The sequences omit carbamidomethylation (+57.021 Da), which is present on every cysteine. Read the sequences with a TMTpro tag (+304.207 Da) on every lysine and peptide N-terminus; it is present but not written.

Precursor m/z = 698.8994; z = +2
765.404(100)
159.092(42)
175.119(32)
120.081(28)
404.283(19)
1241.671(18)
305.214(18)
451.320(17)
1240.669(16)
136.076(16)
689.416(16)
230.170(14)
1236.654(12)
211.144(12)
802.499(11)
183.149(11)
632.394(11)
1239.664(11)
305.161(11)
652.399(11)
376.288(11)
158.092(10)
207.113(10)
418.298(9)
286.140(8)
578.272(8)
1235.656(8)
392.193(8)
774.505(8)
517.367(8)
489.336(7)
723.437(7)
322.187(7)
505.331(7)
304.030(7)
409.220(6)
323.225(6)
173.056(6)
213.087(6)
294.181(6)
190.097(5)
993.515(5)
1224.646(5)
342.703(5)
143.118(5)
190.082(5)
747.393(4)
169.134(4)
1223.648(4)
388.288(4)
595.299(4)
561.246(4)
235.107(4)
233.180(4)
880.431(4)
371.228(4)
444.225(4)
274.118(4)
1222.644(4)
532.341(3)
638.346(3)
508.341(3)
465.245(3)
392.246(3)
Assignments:
m/z 175.119: y1 +R
m/z 322.187: y2 +F
m/z 409.220: y3 +S
m/z 595.299: y4 +W
m/z 765.404: y6 +GL
m/z 880.431: y7 +D
m/z 993.515: y8 +L
m/z 404.283: b1 +V
m/z 517.367: b2 +L
m/z 632.394: b3 +D
m/z 689.416: b4 +G
m/z 802.499: b5 +L
m/z 158.092: y1-NH3
m/z 305.161: y2-NH3
m/z 392.193: y3-NH3
m/z 578.272: y4-NH3
m/z 747.393: y6-H2O
m/z 376.288: a1
m/z 774.505: a5
m/z 173.056: internal DG
m/z 207.113: internal SF-CO
m/z 235.107: internal SF
m/z 274.118: internal WS
m/z 286.140: internal LDG
m/z 444.225: internal GLWS
m/z 120.081: F immonium
m/z 159.092: W immonium
m/z 305.214: cleaved tag
Best candidate: VLDGLWSFR
Confidence: confident
Runners-up: none
Modified residues: only the fixed ones
Formula: C60[13C]7H102N14[15N]2O16
Calculated monoisotopic mass: 1395.7835 Da
Precursor error: +0.5 ppm
Share of listed intensity explained: 60%
Bonds covered: 8 of 8
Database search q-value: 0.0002
Protein match: Beta-glucuronidase (Gusb, P06760)
Location: 40-48
Organism: Rattus norvegicus

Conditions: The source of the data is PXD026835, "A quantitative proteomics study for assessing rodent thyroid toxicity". The sample was taken from Rattus norvegicus. Recorded for this sample: strain: Wistar (RjHan:WI), male; material: liver; fraction: 1. Proteins were cut into peptides with trypsin. Instrument: Q Exactive HF (fragmentation by HCD).